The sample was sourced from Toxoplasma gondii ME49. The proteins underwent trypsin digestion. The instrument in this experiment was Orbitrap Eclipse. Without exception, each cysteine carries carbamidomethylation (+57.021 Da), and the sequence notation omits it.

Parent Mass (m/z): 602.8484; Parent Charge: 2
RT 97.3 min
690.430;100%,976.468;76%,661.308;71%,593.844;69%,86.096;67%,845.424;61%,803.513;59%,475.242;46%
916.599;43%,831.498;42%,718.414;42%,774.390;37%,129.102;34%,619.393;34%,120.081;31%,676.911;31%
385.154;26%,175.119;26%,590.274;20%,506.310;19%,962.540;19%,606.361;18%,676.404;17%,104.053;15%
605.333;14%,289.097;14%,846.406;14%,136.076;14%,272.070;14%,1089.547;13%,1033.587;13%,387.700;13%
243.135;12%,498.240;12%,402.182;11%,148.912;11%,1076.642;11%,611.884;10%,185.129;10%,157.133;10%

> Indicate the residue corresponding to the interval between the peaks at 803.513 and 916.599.
Gap of 113.086 observed, consistent with residue mass 113.084 for leucine or isoleucine (L/I).

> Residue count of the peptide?
10 amino acid residues.

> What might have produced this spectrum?
QCLIALAFLR 99%

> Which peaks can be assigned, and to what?
* 86.096 = immonium L/I
* 120.081 = immonium F
* 157.133 = IA-CO internal
* 175.119 = y_1+
* 185.129 = IA internal
* 272.070 = b_2-NH3+
* 289.097 = b_2+
* 385.154 = b_3-NH3+
* 402.182 = b_3+
* 498.240 = b_4-NH3+
* 506.310 = y_4+
* 593.844 = prec-H2O++
* 619.393 = y_5+
* 690.430 = y_6+
* 803.513 = y_7+
* 916.599 = y_8+